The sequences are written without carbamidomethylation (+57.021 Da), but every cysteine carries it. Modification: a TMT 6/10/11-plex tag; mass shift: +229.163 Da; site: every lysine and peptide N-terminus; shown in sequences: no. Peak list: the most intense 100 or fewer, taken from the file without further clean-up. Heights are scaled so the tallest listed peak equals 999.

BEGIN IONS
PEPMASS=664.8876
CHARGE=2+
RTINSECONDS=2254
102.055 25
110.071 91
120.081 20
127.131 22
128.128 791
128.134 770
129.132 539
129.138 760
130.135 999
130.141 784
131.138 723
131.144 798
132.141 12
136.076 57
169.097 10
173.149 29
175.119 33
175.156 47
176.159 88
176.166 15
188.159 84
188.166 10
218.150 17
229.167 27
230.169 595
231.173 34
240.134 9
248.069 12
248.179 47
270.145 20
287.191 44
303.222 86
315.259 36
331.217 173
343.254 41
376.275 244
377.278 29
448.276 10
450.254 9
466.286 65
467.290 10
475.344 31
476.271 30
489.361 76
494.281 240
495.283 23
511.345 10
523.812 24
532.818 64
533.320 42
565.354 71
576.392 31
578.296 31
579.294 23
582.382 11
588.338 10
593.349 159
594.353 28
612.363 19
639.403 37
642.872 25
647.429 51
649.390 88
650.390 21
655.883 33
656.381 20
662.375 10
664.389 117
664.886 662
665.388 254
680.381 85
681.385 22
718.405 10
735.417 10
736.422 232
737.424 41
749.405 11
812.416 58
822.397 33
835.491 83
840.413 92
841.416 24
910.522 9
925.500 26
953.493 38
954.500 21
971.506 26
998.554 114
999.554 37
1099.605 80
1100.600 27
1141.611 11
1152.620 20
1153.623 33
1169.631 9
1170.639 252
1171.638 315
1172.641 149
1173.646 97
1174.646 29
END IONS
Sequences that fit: {"TYVSCLK": "99%"}
Molecular formula: C54[13C]8H103N11[15N]2O16S
Calculated mass: 1327.7576 Da
Error: +2.3 ppm
Intensity explained: 81%
Bond coverage: 6 of 6
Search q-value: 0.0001
Observed mass: 1327.761 Da
Peaks accounted for:
mz,ion
376.275,y1 +K
489.361,y2 +L
649.390,y3 +C
736.422,y4 +S
835.491,y5 +V
998.554,y6 +Y
331.217,b1 +T
494.281,b2 +Y
593.349,b3 +V
680.381,b4 +S
840.413,b5 +C
953.493,b6 +L
718.405,y4-H2O
476.271,b2-H2O
662.375,b4-H2O
822.397,b5-H2O
303.222,a1
466.286,a2
565.354,a3
812.416,a5
925.500,a6
655.883,p-H2O(2+)
664.886,p(2+)
248.069,internal SC
136.076,immonium Y
230.169,intact tag
127.131,reporter ion
128.128,reporter ion
128.134,reporter ion
129.132,reporter ion
129.138,reporter ion
130.135,reporter ion
130.141,reporter ion
131.138,reporter ion
131.144,reporter ion
132.141,reporter ion iso1
231.173,intact tag iso1
377.278,y1 iso1
467.290,a2 iso1
495.283,b2 iso1
594.353,b3 iso1
650.390,y3 iso1
656.381,p-H2O(2+) iso1
665.388,p(2+) iso1
681.385,b4 iso1
737.424,y4 iso1
841.416,b5 iso1
954.500,b6 iso1
999.554,y6 iso1

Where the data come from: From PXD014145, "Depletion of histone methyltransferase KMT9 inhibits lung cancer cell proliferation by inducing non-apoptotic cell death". Source organism: Homo sapiens. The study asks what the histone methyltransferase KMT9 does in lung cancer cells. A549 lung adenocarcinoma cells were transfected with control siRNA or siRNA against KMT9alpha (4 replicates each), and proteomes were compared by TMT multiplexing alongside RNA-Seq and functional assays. Experimental condition: strain: A549; material: cells; time: 3 days after transfection; medium: DMEM with 10% fetal calf serum; mixed conditions: siControl and siKMT9alpha knock-down, 4 replicates each. Peptides were produced with trypsin as the protease. For these measurements the instrument was Q Exactive and fragmentation was done by HCD.